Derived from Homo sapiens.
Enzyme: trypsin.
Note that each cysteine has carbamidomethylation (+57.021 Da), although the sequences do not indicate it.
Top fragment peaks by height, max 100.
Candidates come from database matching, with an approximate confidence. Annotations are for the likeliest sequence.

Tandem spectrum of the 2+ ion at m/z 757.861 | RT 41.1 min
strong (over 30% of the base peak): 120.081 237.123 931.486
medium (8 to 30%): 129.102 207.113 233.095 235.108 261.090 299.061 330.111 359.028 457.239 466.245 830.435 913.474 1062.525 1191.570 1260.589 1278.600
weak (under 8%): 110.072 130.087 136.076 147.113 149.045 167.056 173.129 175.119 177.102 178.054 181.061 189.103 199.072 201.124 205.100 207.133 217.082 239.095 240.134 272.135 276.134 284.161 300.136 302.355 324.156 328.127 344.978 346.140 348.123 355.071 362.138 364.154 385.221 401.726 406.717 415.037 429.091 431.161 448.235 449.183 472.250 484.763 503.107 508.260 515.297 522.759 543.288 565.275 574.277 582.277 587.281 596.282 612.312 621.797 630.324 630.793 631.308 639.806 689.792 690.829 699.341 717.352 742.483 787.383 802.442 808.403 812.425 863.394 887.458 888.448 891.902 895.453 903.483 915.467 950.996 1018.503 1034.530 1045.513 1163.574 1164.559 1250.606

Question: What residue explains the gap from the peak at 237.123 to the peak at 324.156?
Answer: The gap comes to 87.033. The residue that fits is serine (S), residue mass 87.032.

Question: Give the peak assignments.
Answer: 120.081 F immonium | 173.129 LS-CO internal | 199.072 ES-H2O internal | 201.124 LS internal | 205.100 TM-CO internal | 207.113 SF-CO internal | 217.082 ES internal | 233.095 TM internal | 235.108 SF internal | 237.123 y2 | 261.090 ME internal | 272.135 b2 | 324.156 y3 | 330.111 MES-H2O internal | 348.123 MES internal | 362.138 TME internal | 385.221 b3 | 406.717 b8-H2O²⁺ | 457.239 b9-H2O²⁺ | 466.245 b9²⁺ | 472.250 b4 | 515.297 a5 | 522.759 b10-H2O²⁺ | 543.288 b5 | 587.281 b11-H2O²⁺ | 596.282 b11²⁺ | 612.312 b6-H2O | 630.324 b6 | 630.793 b12-H2O²⁺ | 639.806 b12²⁺ | 699.341 b7-H2O | 717.352 b7 | 802.442 a8 | 812.425 b8-H2O | 830.435 b8 | 913.474 b9-H2O | 931.486 b9 | 1034.530 a10 | 1062.525 b10 | 1163.574 a11 | 1191.570 b11 | 1250.606 a12 | 1260.589 b12-H2O | 1278.600 b12

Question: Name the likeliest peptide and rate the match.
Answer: DRLSASSLTMESFA, 99%

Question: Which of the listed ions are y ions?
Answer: y2 and y3.